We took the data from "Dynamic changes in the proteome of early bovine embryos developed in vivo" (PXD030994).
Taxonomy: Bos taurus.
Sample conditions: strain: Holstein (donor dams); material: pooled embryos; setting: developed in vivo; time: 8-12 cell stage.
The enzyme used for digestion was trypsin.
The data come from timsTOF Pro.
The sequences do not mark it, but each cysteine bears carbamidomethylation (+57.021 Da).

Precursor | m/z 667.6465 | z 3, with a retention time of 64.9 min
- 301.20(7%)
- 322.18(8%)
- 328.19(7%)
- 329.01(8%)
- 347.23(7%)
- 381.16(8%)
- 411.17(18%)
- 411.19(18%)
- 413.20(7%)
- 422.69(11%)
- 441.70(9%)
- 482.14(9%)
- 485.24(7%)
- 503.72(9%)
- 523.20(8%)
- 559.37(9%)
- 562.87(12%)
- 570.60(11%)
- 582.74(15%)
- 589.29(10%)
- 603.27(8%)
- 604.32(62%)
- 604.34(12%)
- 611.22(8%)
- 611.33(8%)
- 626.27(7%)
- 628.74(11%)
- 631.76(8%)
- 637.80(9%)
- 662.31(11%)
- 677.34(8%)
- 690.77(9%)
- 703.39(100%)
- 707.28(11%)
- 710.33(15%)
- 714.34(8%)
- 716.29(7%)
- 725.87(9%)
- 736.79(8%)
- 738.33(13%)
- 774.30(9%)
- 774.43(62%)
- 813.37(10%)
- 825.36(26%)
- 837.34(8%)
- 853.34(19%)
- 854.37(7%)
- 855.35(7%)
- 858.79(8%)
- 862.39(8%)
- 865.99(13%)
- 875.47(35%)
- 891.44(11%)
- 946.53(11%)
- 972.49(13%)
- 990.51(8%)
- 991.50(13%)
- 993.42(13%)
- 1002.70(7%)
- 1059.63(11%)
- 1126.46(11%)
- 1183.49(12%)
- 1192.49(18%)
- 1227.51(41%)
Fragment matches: 347.23 is y3 +TVK, 604.32 is y5 +QE, 703.39 is y6 +V, 774.43 is y7 +A, 875.47 is y8 +T, 990.51 is y9 +D, 411.19 is b3 +SWH, 710.33 is b5 +WL, 825.36 is b6 +D, 441.70 is b7^2 +G, 1126.46 is b9 +ED, 1227.51 is b10 +T, 972.49 is y9-H2O, 637.80 is y12-NH3^2, 993.42 is b8-H2O
Candidates, best first:
- SWHWLDGEDTAVQETVK 99%
Modified residues: none | Elemental formula: C89H129N23O30 | Mass error: -4.9 ppm | Explained intensity: 47% | Bonds covered: 10 of 16 | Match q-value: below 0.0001 | Protein: Growth arrest-specific protein 6 (GAS6, A0A3Q1MAA6) | Location: 442-458 | Protein's organism: Bos taurus | Precursor neutral mass: 1999.918 Da